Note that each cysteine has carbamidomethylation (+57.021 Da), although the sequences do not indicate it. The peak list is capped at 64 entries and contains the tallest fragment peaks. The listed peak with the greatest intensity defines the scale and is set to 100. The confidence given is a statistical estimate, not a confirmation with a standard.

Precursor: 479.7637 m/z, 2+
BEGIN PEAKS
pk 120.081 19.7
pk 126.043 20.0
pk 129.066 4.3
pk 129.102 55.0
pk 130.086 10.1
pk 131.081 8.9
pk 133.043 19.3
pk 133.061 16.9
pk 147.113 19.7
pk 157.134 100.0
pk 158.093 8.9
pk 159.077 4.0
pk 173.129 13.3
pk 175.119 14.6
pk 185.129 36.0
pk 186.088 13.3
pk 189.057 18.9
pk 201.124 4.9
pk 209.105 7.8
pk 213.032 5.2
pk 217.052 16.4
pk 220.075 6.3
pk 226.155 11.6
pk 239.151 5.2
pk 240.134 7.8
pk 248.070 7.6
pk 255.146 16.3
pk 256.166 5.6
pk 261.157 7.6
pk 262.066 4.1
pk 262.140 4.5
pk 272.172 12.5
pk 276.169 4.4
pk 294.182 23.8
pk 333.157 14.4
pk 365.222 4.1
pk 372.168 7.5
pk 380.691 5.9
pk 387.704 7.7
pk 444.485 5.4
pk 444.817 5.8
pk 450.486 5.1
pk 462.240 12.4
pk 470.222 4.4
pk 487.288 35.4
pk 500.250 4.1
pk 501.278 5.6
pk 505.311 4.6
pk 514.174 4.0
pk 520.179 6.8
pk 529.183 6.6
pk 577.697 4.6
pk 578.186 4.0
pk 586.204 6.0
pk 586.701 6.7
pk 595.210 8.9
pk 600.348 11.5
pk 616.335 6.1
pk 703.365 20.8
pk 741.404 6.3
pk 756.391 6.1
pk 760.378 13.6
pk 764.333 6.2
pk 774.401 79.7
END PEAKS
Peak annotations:
- y1, 147.113
- y2, 262.140
- y4, 487.288
- y5, 616.335
- y6, 703.365
- y7, 774.401
- y7 2+, 387.704
- b2, 185.129
- b3, 256.166
- y1-H2O, 129.102
- y1-NH3, 130.086
- y7-H2O, 756.391
- a2, 157.134
- internal-EPKD, 470.222
Candidate sequences:
#1 AIASEPKDK | 99%
Molecular formula: C41H71N11O15
Precursor mass error: -0.3 ppm

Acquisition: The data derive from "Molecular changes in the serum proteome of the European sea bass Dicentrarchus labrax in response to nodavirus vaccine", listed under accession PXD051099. This one is from Dicentrarchus labrax. Sample details: material: blood serum. Digestion was done with trypsin. These spectra were measured on Orbitrap Exploris 480.